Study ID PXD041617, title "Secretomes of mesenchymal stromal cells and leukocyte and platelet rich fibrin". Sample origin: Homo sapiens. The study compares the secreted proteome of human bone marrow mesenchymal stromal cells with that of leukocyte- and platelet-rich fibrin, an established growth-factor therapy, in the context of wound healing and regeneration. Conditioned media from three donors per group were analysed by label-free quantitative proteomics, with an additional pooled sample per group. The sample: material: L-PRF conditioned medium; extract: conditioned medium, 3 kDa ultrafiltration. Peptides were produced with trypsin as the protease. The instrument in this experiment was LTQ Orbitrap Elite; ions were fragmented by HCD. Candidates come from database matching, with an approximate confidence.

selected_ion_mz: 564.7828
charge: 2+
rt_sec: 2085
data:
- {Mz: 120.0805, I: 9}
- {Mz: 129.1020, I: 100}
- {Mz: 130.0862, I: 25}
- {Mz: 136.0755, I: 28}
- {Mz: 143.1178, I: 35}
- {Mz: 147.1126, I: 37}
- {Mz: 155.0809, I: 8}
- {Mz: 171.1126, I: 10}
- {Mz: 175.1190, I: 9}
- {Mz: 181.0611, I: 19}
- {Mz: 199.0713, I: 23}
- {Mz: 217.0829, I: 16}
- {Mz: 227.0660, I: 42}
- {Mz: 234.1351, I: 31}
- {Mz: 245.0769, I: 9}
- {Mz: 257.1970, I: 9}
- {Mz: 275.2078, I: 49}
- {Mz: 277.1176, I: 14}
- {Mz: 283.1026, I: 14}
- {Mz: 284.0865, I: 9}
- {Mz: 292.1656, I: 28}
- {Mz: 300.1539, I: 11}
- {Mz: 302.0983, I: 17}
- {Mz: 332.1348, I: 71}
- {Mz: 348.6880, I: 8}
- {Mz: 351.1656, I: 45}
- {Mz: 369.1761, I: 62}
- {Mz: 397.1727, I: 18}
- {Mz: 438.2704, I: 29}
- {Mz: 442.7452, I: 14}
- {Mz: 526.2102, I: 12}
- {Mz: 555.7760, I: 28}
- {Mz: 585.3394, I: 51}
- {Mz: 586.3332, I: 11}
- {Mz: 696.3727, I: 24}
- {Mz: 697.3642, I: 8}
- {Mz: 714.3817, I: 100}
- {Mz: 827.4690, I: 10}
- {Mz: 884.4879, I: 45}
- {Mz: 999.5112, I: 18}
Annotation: y1 +K = 147.1126 | y2 +K = 275.2078 | y3 +Y = 438.2704 | y4 +F = 585.3394 | y5 +E = 714.3817 | y6 +I = 827.4690 | y7 +G = 884.4879 | y7^2 = 442.7452 | y8 +D = 999.5112 | b2 +ED = 245.0769 | b3 +G = 302.0983 | y1-18 = 129.1020 | y1-17 = 130.0862 | y2-18 = 257.1970 | y5-18 = 696.3727 | y5-18^2 = 348.6880 | b2-18 = 227.0660 | b3-18 = 284.0865 | b4-18 = 397.1727 | b5-18 = 526.2102 | a2 = 217.0829 | p-18^2 = 555.7760 | int(GI-28) = 143.1178 | int(GI) = 171.1126 | int(EF) = 277.1176 | int(YK) = 292.1656 | int(GIE) = 300.1539 | imm(F) = 120.0805 | imm(Y) = 136.0755
Proposed peptide: EDGIEFYKK [confident]
Chemical formula: C52H77N11O17
Calculated monoisotopic mass: 1127.5499 Da
Matched intensity: 73%
Specificity: one end was not made by the enzyme
Order taken from the database: none